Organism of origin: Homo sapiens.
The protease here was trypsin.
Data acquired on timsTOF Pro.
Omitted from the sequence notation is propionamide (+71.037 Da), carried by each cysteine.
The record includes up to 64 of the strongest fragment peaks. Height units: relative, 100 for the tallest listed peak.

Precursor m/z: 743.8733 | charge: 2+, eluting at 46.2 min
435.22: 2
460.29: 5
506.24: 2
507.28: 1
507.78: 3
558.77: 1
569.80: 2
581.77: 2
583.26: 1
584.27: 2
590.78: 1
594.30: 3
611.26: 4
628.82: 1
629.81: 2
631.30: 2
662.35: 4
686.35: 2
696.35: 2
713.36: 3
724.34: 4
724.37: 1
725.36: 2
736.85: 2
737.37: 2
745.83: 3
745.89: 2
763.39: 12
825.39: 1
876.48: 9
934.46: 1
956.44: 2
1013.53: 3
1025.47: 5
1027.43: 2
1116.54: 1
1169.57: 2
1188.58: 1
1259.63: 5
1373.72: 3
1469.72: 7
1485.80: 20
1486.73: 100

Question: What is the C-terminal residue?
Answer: Arginine, symbol R.

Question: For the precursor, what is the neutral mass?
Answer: Take the m/z, subtract 1.00728, multiply what remains by 2, and you get 1485.732 Da.

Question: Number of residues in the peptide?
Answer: 13 residues long.

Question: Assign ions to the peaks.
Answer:
460.29: y4
662.35: y6 +SD
763.39: y7 +T
876.48: y8 +I
1013.53: y9 +H
507.28: y9++
594.30: y10++ +C
629.81: y11++ +A
686.35: y12++ +L
611.26: b5
724.34: b6 +I
825.39: b7 +T
1027.43: b9 +SD
1169.57: y10-H2O
583.26: a5
696.35: a6
1486.73: parent

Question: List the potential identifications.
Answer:
1. DLACHITSDLATR [confident, 99%]

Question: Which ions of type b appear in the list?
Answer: b5, b6, b7 and b9.